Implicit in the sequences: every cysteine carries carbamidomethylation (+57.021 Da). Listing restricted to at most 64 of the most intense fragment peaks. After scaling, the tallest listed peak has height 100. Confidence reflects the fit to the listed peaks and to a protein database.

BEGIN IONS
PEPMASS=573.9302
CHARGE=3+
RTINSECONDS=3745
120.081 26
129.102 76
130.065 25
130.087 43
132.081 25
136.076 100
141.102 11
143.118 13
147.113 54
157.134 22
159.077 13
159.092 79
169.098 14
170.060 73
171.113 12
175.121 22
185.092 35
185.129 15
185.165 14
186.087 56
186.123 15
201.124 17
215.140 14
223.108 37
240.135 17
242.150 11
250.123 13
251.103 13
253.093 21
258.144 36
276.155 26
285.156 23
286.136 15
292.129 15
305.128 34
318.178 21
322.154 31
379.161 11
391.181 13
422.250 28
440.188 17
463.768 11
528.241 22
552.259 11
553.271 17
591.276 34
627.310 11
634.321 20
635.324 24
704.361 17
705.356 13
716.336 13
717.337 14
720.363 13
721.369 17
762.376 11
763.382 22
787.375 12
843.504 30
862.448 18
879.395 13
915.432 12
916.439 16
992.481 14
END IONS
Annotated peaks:
| m/z | ion |
|---|---|
| 136.076 | Y immonium |
| 159.092 | W immonium |
| 129.102 | y1-H2O |
| 147.113 | y1 |
| 130.087 | y1-NH3 |
| 258.144 | y2-H2O |
| 322.154 | a2 |
| 276.155 | y2 |
| 528.241 | y4 |
| 992.481 | y8 |
| 391.181 | y3 |
| 879.395 | y7 |
| 552.259 | y9-NH3++ |
| 627.310 | y5 |
| 379.161 | int SYQ |
Proposed peptide: WYSYQIDHVHDEK (confidence 0.99)
Chemical formula: C79H106N20O24
Monoisotopic mass: 1718.7689 Da
Mass error: -0.1 ppm
Matched intensity: 35%
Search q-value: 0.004
From protein: Uncharacterized protein F23B12.7 (F23B12.7, Q19753)
Position in protein: 102-114

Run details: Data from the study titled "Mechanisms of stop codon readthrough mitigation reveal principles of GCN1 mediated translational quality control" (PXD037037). Species listed for the study: Caenorhabditis elegans and Homo sapiens. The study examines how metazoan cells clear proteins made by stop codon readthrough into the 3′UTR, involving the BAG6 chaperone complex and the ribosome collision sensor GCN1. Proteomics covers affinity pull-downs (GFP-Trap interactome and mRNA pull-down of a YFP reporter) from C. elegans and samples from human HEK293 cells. Protease: trypsin. Measured on Q Exactive HF (HCD).